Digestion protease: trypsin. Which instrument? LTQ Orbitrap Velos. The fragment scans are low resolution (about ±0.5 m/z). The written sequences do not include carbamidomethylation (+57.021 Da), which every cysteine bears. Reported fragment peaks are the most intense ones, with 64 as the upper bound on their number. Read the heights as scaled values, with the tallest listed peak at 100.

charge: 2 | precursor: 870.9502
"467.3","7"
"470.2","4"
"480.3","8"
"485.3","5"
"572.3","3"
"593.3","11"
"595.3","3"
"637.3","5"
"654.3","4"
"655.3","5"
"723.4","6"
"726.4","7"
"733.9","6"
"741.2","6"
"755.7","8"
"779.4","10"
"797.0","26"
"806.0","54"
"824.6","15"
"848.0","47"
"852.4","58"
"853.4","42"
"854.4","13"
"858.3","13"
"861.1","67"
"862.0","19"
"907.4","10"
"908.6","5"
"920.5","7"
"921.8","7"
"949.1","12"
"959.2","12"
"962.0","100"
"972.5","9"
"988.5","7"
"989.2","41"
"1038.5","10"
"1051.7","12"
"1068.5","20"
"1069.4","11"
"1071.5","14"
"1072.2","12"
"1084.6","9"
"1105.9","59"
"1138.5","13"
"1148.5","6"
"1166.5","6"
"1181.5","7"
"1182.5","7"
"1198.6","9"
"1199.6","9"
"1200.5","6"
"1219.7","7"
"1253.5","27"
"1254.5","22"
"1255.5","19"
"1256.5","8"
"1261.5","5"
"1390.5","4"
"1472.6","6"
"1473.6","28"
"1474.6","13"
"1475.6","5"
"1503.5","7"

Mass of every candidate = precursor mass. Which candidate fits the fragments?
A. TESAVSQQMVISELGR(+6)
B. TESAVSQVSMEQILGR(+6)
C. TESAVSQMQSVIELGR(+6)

C: TESAVSQMQSVIELGR(+6). Matched b and y ions per candidate: 10 for A, 8 for B and 13 for C.

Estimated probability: 0.99
Marked peaks: {"470.2": "b5-H2O", "480.3": "y4", "593.3": "y5", "779.4": "y7", "907.4": "y8", "908.6": "y8 isotope", "1038.5": "y9", "1148.5": "b11", "1166.5": "y10", "1253.5": "y11", "1254.5": "y11 isotope", "1261.5": "b12", "1390.5": "b13"}